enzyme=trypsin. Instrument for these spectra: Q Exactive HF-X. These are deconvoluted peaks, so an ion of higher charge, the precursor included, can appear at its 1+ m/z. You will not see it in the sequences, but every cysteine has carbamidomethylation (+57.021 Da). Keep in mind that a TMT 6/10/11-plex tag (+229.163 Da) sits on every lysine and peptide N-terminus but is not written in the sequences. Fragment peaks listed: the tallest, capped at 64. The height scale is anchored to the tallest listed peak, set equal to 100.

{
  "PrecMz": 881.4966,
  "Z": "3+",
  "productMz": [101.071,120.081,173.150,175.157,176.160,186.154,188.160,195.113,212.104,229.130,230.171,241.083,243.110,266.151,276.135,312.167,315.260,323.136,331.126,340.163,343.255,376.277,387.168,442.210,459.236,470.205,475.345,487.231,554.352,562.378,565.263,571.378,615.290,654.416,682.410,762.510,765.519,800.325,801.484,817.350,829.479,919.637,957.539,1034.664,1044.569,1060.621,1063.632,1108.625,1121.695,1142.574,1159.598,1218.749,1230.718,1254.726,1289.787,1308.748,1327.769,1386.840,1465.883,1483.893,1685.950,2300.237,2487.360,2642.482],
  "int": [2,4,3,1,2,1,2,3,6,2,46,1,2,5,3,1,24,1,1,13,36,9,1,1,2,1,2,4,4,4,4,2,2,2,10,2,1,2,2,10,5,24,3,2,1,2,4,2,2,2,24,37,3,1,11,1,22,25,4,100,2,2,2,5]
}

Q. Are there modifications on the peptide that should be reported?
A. No, none to report.

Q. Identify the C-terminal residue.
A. Lysine, symbol K.

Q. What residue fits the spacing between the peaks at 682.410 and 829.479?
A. The spacing of 147.069 matches phenylalanine (F), whose residue mass is 147.068.

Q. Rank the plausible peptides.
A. IPNQFQSDPPAPSDKSVK (0.99)

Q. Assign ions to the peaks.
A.
376.277 → y1
475.345 → y2
562.378 → y3
919.637 → y4
1034.664 → y5
1121.695 → y6
1218.749 → y7
1289.787 → y8
1386.840 → y9
1483.893 → y10
1685.950 → y12
2300.237 → y17
343.255 → b1
554.352 → b3
682.410 → b4
829.479 → b5
957.539 → b6
1044.569 → b7
1159.598 → b8
1465.883 → y10-H2O
1142.574 → b8-NH3
315.260 → a1
654.416 → a4
801.484 → a5
2642.482 → prec
195.113 → PP internal
212.104 → PN internal
243.110 → NQ internal
266.151 → PPA internal
276.135 → QF internal
331.126 → QSD internal
340.163 → PNQ internal
487.231 → PNQF internal
565.263 → PPAPSD internal
615.290 → PNQFQ internal
101.071 → imm. Q
120.081 → imm. F
230.171 → intact tag

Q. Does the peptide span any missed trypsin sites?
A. 1 skipped, after K15.

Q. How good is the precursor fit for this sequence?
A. Calculation gives m/z 881.4967, hence an error of -0.2 ppm.